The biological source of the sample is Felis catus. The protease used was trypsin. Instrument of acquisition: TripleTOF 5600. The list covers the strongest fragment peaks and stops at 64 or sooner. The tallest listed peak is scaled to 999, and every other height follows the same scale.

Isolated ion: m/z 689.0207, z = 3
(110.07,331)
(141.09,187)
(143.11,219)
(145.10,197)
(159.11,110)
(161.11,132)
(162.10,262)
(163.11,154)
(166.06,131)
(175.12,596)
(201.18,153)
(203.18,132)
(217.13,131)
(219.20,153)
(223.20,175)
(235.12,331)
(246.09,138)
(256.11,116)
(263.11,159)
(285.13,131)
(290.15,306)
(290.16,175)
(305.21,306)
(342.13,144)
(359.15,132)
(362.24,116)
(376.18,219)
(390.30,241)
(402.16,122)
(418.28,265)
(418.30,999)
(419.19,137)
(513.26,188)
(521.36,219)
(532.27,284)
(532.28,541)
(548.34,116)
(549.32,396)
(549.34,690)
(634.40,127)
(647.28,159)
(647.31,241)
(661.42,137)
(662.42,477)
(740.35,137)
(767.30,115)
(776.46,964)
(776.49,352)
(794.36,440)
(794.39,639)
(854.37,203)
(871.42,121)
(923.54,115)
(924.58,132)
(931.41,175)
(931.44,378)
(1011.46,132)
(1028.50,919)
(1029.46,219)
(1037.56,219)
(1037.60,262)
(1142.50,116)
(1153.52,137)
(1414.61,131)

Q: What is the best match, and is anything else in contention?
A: [iTRAQ8plex]-IMINFNPHFDLEDR, high

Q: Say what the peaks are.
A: 175.12 -> y1 | 290.15 -> y2 | 419.19 -> y3 | 532.27 -> y4 | 794.36 -> y6 | 931.41 -> y7 | 1028.50 -> y8 | 418.30 -> b1 | 549.34 -> b2 | 662.42 -> b3 | 776.46 -> b4 | 923.54 -> b5 | 1037.56 -> b6 | 402.16 -> y3-NH3 | 1011.46 -> y8-NH3 | 390.30 -> a1 | 285.13 -> internal HF | 110.07 -> Imm-H | 305.21 -> cleaved tag

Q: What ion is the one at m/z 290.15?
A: m/z 290.15 = y2; the last 2 residues (DR), charge 1+.